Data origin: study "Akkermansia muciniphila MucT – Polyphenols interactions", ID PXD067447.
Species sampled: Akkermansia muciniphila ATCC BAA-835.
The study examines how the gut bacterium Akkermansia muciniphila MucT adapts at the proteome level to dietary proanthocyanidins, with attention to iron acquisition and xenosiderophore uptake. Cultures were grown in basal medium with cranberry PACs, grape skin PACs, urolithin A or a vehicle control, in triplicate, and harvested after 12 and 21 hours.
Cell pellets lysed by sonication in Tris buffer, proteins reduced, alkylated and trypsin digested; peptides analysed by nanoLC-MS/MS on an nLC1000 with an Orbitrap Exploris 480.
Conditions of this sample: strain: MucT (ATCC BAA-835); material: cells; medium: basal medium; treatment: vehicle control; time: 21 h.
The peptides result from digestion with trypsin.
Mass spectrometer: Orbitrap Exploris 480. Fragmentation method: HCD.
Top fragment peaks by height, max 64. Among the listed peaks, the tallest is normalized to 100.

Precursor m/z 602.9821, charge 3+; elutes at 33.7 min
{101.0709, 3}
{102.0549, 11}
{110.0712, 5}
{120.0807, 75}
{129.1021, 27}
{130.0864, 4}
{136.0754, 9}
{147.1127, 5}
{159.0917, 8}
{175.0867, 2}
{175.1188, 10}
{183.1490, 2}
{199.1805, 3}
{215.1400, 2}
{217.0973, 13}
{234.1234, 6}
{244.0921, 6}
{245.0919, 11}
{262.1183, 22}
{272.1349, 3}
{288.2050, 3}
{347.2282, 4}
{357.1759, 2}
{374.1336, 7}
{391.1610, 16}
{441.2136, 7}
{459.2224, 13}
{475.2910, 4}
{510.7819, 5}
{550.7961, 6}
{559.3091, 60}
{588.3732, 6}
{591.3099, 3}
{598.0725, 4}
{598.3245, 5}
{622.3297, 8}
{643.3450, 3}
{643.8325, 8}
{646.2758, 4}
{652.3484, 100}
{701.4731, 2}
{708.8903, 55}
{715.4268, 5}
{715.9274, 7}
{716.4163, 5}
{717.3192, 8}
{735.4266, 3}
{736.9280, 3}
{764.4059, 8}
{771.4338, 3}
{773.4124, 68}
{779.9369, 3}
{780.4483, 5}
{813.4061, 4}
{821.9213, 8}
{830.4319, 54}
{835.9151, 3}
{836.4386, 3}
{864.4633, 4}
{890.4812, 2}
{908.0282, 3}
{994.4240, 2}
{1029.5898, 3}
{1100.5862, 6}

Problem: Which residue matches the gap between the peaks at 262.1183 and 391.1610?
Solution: The gap comes to 129.0427. The residue that fits is glutamate (E), residue mass 129.0426.

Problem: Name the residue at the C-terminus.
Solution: Arginine (R)

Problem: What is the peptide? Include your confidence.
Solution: FNEIWPRELGYINR [very strong, 99%]

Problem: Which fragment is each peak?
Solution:
mz,ion
102.05,imm E
120.08,imm F
136.08,imm Y
159.09,imm W
175.12,y1
234.12,a2
244.09,int. NE
245.09,b2-NH3
262.12,b2
272.13,y2-NH3
357.18,int. NEI
374.13,b3-NH3
391.16,b3
510.78,y8^2
550.80,y9-NH3^2
559.31,y9^2
622.33,y5
643.35,y10-H2O^2
643.83,y10-NH3^2
652.35,y10^2
708.89,y11^2
764.41,y12-H2O^2
773.41,y12^2
821.92,y13-NH3^2
830.43,y13^2
864.46,y7
1100.59,y9-NH3